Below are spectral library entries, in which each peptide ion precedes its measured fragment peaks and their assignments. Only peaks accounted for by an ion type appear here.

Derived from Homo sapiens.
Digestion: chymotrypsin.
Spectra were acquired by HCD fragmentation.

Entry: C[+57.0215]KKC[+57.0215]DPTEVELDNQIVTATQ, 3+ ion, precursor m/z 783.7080
mz 173.092 intens 117 [internal-TA]
mz 183.113 intens 60 [internal-VT-H2O]
mz 201.123 intens 119 [internal-VT]
mz 213.087 intens 56 [internal-DP]
mz 229.118 intens 98 [internal-EV]
mz 230.077 intens 50 [internal-DN]
mz 230.114 intens 186 [y2-H2O]
mz 231.098 intens 126 [y2-NH3]
mz 243.109 intens 87 [internal-NQ]
mz 248.124 intens 1000 [y2]
mz 274.140 intens 52 [internal-TAT]
mz 289.133 intens 79 [b2]
mz 301.151 intens 134 [y3-H2O]
mz 319.161 intens 92 [y3]
mz 328.150 intens 58 [internal-PTE]
mz 356.193 intens 46 [internal-NQI]
mz 358.136 intens 96 [internal-DNQ]
mz 402.198 intens 184 [y4-H2O]
mz 420.209 intens 94 [y4]
mz 427.219 intens 48 [internal-PTEV]
mz 471.220 intens 112 [internal-LDNQ]
mz 501.213 intens 54 [b8-H2O++]
mz 501.267 intens 104 [y5-H2O]
mz 510.218 intens 142 [b8++]
mz 519.277 intens 55 [y5]
mz 559.752 intens 181 [b9++]
mz 624.273 intens 235 [b10++]
mz 680.815 intens 176 [b11++]
mz 692.285 intens 276 [b5]
mz 738.329 intens 219 [b12++]
mz 795.350 intens 148 [b13++]
mz 850.373 intens 53 [b14-H2O++]
mz 850.868 intens 172 [b14-NH3++]
mz 859.379 intens 775 [b14++]
mz 890.388 intens 54 [b7]
mz 907.414 intens 63 [b15-NH3++]
mz 915.921 intens 329 [b15++]
mz 965.455 intens 103 [b16++]
mz 965.955 intens 142 [b16++ isotope]
mz 1006.974 intens 83 [b17-H2O++]
mz 1019.427 intens 131 [b8]
mz 1051.499 intens 52 [b18++]
mz 1118.494 intens 177 [b9]
mz 1247.537 intens 72 [b10]
mz 1360.618 intens 79 [b11]
Assignment confidence: 0.99